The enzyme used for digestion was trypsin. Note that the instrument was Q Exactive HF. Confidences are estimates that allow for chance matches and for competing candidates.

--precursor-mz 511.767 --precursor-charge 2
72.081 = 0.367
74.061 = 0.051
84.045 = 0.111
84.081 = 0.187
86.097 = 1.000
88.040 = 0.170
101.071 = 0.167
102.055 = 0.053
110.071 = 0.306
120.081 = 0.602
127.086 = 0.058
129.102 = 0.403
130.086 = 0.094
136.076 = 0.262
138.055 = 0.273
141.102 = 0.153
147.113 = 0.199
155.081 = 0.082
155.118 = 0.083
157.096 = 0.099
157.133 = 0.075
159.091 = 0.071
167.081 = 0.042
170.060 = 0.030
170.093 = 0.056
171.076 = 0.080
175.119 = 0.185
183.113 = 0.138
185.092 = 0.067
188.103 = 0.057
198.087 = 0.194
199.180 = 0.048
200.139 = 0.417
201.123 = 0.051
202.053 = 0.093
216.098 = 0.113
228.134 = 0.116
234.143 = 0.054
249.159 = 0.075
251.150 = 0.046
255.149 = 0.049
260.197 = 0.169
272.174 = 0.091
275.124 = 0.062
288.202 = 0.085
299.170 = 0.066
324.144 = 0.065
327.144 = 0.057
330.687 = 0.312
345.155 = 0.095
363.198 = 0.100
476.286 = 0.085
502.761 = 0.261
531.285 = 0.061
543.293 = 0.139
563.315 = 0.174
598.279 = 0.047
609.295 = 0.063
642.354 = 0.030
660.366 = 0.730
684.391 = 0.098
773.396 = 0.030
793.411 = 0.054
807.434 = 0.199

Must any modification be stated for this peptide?
No, none to report.

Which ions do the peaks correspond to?
175.119 y1; 363.198 y3; 476.286 y4; 563.315 y5; 660.366 y6; 330.687 y6(2+); 807.434 y7; 216.098 b2; 642.354 y6-H2O; 198.087 b2-H2O; 345.155 b3-H2O; 101.071 a1; 188.103 a2; 502.761 precursor-H2O(2+); 157.096 internal-PS-CO; 167.081 internal-PS-H2O; 183.113 internal-SI-H2O; 185.092 internal-PS; 201.123 internal-SI; 74.061 imm T; 84.045 imm Q-NH3; 86.097 imm L/I; 120.081 imm F

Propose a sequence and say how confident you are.
QSFPSITSR, 0.99

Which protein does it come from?
AMP deaminase (A0A7M7QWM6), residues 179 to 187; the same sequence is also encoded elsewhere (other genes: 4).